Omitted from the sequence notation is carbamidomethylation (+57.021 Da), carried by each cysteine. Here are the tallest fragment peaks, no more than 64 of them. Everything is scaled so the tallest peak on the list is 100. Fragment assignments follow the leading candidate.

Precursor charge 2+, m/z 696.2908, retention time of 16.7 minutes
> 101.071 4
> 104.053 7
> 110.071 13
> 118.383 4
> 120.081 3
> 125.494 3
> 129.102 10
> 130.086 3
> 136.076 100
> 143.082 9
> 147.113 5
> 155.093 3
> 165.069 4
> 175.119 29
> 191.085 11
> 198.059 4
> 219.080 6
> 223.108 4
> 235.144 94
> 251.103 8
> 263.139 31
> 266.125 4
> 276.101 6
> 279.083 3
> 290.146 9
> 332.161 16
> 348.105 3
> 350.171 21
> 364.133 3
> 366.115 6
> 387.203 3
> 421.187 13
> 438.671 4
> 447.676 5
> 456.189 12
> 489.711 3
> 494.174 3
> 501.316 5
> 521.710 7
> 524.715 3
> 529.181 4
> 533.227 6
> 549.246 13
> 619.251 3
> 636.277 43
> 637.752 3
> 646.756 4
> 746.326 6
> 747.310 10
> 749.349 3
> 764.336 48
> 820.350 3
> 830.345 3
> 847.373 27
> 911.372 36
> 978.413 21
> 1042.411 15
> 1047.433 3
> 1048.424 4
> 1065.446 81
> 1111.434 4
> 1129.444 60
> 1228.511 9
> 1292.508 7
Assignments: 175.12: y1 | 290.15: y2 | 421.19: y3 | 549.25: y4 | 636.28: y5 | 764.34: y6 | 911.37: y7 | 456.19: y7++ | 1042.41: y8 | 521.71: y8++ | 1129.44: y9 | 1292.51: y10 | 646.76: y10++ | 263.14: b2 | 350.17: b3 | 619.25: y5-NH3 | 746.33: y6-H2O | 747.31: y6-NH3 | 847.37: y7-CH4SO | 447.68: y7-NH3++ | 978.41: y8-CH4SO | 489.71: y8-CH4SO++ | 1065.45: y9-CH4SO | 1111.43: y9-H2O | 1228.51: y10-CH4SO | 637.75: y10-H2O++ | 332.16: b3-H2O | 235.14: a2 | 191.09: SM-CO internal | 219.08: SM internal | 223.11: YS-CO internal | 251.10: YS internal | 276.10: M(ox)Q internal | 279.08: MM(ox) internal | 348.11: SMM(ox)-H2O internal | 366.12: SMM(ox) internal | 494.17: SMM(ox)Q internal | 529.18: YSMM(ox) internal | 101.07: imm. Q | 104.05: imm. M | 136.08: imm. Y
Call: VYSMM(ox)QSQMDR
How sure: confident, 99%
PTMs: oxidation on M5
Theoretical neutral mass: 1390.5679 Da
Mass error: -0.6 ppm
Explained intensity: 88%
Bonds covered: 10 of 10
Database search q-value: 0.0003

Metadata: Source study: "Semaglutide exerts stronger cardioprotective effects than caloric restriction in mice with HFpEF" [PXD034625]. This one is from Mus musculus. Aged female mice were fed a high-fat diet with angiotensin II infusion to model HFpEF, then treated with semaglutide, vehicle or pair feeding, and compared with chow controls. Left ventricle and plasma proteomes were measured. Conditions of this sample: material: blood plasma. Enzymatic digestion was performed using trypsin. These are HCD spectra.